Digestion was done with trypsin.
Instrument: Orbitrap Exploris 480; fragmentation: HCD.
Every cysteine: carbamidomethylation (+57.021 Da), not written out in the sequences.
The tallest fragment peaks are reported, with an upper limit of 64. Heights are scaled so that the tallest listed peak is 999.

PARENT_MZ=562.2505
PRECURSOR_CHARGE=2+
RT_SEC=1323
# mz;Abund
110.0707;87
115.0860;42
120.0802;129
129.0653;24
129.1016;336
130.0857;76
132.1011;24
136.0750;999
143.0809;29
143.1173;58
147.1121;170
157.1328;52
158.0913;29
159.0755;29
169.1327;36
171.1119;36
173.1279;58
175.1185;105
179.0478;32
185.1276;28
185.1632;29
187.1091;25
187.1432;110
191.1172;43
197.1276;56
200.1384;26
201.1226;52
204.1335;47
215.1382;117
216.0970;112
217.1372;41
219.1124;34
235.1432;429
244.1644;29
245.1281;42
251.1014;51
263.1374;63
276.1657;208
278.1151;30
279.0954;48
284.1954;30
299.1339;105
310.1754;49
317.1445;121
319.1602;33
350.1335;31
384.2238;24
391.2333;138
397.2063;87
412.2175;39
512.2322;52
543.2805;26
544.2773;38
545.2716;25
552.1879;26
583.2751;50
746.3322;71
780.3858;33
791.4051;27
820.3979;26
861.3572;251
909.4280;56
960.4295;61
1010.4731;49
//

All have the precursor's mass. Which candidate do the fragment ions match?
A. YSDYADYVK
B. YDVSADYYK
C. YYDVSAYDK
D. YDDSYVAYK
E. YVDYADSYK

E (YVDYADSYK).

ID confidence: high
Matched peaks: y1-H2O (129.1016), y1-NH3 (130.0857), imm(Y) (136.0750), y1 (147.1121), a2 (235.1432), b2-H2O (245.1281), internal-SY (251.1014), b2 (263.1374), internal-DY (279.0954), y2 (310.1754), internal-DYA (350.1335), y3 (397.2063), y4 (512.2322), y5 (583.2751), y6 (746.3322), y7 (861.3572), y8 (960.4295)